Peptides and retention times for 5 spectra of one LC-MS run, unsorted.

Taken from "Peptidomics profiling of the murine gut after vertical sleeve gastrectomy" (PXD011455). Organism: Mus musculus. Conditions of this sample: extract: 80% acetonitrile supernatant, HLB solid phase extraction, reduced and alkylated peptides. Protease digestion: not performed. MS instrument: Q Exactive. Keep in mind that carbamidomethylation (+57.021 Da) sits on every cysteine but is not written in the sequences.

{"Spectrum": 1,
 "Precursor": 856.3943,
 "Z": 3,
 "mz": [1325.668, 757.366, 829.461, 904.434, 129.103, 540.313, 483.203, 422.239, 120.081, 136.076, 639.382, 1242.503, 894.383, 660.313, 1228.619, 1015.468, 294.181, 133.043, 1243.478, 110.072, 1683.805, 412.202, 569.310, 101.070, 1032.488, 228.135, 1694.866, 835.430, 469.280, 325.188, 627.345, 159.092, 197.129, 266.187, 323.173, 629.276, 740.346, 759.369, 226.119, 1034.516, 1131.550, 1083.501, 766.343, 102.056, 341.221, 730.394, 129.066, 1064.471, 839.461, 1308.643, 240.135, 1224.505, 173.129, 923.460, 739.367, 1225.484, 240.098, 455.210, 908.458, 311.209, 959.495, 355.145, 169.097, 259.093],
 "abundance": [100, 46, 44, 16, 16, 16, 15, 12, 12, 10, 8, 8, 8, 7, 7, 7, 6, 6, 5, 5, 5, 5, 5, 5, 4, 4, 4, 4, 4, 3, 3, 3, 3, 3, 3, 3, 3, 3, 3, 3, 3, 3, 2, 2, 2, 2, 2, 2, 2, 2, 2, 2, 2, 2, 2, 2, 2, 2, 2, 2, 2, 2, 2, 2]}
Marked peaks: y5 = 660.313, y6 +P = 757.366, y7 +F = 904.434, y8 +Q = 1032.488, y9 +V = 1131.550, y10 +P = 1228.619, y11 +P = 1325.668, b3 +CPP = 355.145, b4 +Q = 483.203, b6 +PW = 766.343, b7 +Q = 894.383, b10 +STC = 1242.503, y1-18 = 129.103, y6-17 = 740.346, y8-17 = 1015.468, y11-17 = 1308.643, b9-18 = 1064.471, b10-18 = 1224.505, b10-17 = 1225.484, a1 = 133.043, a4 = 455.210, internal PV = 197.129, internal PQ = 226.119, internal VQ = 228.135, internal PPV = 294.181, internal PPQ = 323.173, internal PVQ = 325.188, internal PPVQ = 422.239, internal PPVQF = 569.310, Q immonium = 101.070, F immonium = 120.081, W immonium = 159.092
What it could be:
1) CPPQPWQSTCPPVQFPPCQQK	0.99
Eluted at 54.1 min

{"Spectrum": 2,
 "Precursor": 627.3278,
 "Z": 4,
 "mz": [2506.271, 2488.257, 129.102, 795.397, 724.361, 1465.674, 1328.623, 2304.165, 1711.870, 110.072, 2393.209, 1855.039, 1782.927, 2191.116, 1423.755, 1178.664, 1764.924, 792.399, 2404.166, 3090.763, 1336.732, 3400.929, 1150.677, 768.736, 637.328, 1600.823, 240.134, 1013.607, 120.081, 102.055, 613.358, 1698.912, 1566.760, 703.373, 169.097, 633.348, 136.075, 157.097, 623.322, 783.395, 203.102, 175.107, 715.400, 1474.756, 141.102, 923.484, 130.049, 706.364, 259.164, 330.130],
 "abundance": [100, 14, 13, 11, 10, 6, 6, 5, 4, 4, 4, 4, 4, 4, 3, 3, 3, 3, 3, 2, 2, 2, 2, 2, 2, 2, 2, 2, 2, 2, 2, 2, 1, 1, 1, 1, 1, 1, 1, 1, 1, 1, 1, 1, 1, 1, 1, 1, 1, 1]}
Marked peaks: y5 = 637.328, y6 +S = 724.361, y7 +A = 795.397, y8 +K = 923.484, y12 = 1328.623, y13 +H = 1465.674, y19 = 2191.116, y20 +L = 2304.165, y20^3 = 768.736, b2 +TT = 203.102, b6 = 715.400, b10 = 1178.664, b11^2 +S = 633.348, b12 +A = 1336.732, b13 +S = 1423.755, b14^2 +C = 792.399, b15 +K = 1711.870, b16 +A = 1782.927, y6-18 = 706.364, b13-18^2 = 703.373, b14-17 = 1566.760, b14-18^2 = 783.395, b16-18 = 1764.924, a2 = 175.107, precursor = 2506.271, E immonium = 102.055, H immonium = 110.072, Y immonium = 136.075
What it could be:
1) TTLKRDLNVHSASCKASYRGEL	0.99
Eluted at 30.4 min

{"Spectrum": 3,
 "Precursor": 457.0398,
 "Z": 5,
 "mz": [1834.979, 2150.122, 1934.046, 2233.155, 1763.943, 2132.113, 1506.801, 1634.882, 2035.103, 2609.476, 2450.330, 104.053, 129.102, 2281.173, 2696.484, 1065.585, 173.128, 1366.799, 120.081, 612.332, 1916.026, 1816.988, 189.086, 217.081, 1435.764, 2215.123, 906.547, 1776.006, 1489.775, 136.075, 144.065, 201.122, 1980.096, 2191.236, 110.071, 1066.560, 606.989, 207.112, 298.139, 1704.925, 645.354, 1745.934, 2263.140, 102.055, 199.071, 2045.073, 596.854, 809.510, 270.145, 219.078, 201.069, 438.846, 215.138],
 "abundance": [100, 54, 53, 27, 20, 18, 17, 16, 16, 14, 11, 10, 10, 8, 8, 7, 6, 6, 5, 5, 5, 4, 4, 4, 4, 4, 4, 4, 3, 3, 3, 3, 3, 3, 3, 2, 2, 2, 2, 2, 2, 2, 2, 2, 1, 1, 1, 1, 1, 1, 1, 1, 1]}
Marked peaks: y8 = 1065.585, y11 +LQE = 1435.764, y12 +A = 1506.801, y14 +EK = 1763.943, y15 +A = 1834.979, y15^3 = 612.332, y16 +V = 1934.046, y16^3 = 645.354, y17 +T = 2035.103, y18 +D = 2150.122, y12-17 = 1489.775, y14-18 = 1745.934, y16-18 = 1916.026, y18-18 = 2132.113, y18-18^2 = 1066.560, b17-18 = 2045.073, a2 = 219.078, precursor = 2281.173, internal TV-28 = 173.128, internal DT-28 = 189.086, internal DT-18 = 199.071, internal TV = 201.122, internal DT = 217.081, E immonium = 102.055, M immonium = 104.053, Y immonium = 136.075
What it could be:
1) MDTVAEKALQEYRRKSRAE	0.99
Eluted at 35.5 min

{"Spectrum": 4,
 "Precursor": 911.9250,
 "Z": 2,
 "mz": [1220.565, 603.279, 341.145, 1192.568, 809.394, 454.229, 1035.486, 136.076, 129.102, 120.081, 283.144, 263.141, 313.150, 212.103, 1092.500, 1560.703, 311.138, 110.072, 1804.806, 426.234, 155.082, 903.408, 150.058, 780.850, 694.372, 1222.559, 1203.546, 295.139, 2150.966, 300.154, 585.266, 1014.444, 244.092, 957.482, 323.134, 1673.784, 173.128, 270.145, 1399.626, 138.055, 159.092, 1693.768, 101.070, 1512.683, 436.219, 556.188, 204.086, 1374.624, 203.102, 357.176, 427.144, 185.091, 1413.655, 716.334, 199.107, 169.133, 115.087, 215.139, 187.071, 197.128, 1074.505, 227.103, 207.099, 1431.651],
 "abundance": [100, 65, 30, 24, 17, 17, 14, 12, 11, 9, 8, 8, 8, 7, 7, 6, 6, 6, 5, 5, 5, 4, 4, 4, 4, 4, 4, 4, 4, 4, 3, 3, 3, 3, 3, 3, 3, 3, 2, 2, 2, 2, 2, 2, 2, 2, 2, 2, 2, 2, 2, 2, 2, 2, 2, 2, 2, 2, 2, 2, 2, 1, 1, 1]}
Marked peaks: y1 +M = 150.058, y2 +L = 263.141, y6 = 603.279, y10 = 1014.444, y13 +NRD = 1399.626, y14 +L = 1512.683, b2 +FY = 311.138, b5 +LNR = 694.372, b6 +D = 809.394, b8 +PE = 1035.486, b9 +G = 1092.500, b10 +Q = 1220.565, b12 +PG = 1374.624, b13 +G = 1431.651, b13^2 = 716.334, b14 +E = 1560.703, b14^2 = 780.850, b15 +L = 1673.784, y6-18 = 585.266, b9-18 = 1074.505, b10-17 = 1203.546, b13-18 = 1413.655, a2 = 283.144, a10 = 1192.568, precursor-17^2 = 903.408, internal PG = 155.082, internal EG = 187.071, internal PE-28 = 199.107, internal PGG = 212.103, internal PE = 227.103, internal GGE = 244.092, internal GEL = 300.154, internal PGGE = 341.145, internal GGEL = 357.176, internal PGGEL = 454.229, Q immonium = 101.070, F immonium = 120.081, Y immonium = 136.076
What it could be:
1) FYLNRDPEGQPGGELM	0.99
Eluted at 52.7 min

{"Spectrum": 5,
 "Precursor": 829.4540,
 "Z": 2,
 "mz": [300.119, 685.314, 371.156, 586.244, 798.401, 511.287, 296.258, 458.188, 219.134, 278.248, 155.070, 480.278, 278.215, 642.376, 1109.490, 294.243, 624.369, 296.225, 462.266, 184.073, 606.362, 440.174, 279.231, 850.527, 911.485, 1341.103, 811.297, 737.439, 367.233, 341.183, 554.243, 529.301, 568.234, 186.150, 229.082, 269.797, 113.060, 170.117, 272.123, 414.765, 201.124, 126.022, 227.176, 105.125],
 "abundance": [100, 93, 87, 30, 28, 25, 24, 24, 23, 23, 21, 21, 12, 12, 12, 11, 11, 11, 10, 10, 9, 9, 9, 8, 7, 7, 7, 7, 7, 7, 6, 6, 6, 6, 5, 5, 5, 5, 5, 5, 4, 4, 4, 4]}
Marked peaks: y2 +LS = 219.134, b2 +[Acetyl]-AD = 229.082, b3 +A = 300.119, b4 +A = 371.156, b5 +S = 458.188, b6 +Q = 586.244, b7 +V = 685.314, b8 +L = 798.401, b9 +L = 911.485, y2-18 = 201.124, b5-18 = 440.174, b6-18 = 568.234, a3 = 272.123, internal LL = 227.176
What it could be:
1) [Acetyl]-ADAASQVLLGSGLTILS	0.99
Eluted at 95.2 min